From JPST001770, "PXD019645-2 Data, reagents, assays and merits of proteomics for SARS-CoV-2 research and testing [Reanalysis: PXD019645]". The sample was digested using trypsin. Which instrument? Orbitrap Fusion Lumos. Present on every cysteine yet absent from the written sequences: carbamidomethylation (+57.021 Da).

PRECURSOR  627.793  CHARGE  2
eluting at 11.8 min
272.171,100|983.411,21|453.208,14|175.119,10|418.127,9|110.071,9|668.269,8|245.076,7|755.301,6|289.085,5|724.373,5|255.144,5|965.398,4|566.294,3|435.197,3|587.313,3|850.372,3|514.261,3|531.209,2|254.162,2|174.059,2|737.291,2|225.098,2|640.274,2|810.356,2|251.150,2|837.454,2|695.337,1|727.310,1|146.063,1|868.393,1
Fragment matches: {"y1": 175.119, "y2": 272.171, "y5": 587.313, "y6": 724.373, "y7": 837.454, "b1": 174.059, "b2": 289.085, "b3": 418.127, "b4": 531.209, "b5": 668.269, "b6": 755.301, "b7": 868.393, "b8": 983.411, "y2-H2O": 254.162, "y2-NH3": 255.144, "b6-H2O": 737.291, "b7-H2O": 850.372, "b8-H2O": 965.398, "a1": 146.063, "a5": 640.274, "a6": 727.310, "int. HS": 225.098, "int. DE": 245.076, "int. LH": 251.150, "int. HSLD": 453.208, "immonium H": 110.071}
Candidates:
1) (+42.01)-MDELHSLDPR - 0.99
Theoretical neutral mass: 1253.5710 Da | Explained intensity: 95% | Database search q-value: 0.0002 | Neutral mass: 1253.571 Da | Order not fixed by the main ion series: none